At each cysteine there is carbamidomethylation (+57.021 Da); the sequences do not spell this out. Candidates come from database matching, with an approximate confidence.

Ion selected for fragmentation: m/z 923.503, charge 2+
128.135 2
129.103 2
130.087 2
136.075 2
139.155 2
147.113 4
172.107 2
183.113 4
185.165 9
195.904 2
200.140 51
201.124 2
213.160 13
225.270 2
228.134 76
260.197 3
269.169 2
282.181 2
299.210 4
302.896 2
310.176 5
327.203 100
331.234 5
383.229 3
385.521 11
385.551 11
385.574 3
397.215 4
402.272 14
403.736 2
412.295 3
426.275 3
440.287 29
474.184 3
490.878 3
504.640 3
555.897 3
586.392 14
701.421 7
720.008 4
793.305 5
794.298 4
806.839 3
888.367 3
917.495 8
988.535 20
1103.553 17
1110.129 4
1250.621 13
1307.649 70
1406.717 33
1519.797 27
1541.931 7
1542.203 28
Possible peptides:
* NIVIVGFDATDDAIAAIK (0.99)
PTMs: none; Monoisotopic mass: 1844.9884 Da; Cleavages seen: 14 of 17; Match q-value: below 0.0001; Neutral mass: 1844.991 Da
Peak assignments: b3+ = 327.203 | b2+ = 228.134 | y13+ = 1307.649 | a2+ = 200.140 | y14+ = 1406.717 | b4+ = 440.287 | y15+ = 1519.797 | y10+ = 988.535 | y11+ = 1103.553 | y4+ = 402.272 | y6+ = 586.392 | int IV = 213.160 | y12+ = 1250.621 | int IV-CO = 185.165 | y9+ = 917.495 | y7+ = 701.421 | y3+ = 331.234 | b3-NH3+ = 310.176 | y1+ = 147.113 | a3+ = 299.210 | y2+ = 260.197 | a4+ = 412.295 | y1-H2O+ = 129.103 | y1-NH3+ = 130.087

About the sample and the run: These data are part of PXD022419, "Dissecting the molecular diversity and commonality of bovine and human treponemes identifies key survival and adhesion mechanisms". The sample: organism: Treponema phagedenis; material: cell pellet. Cleaved with trypsin. Mass spectrometer: Q Exactive.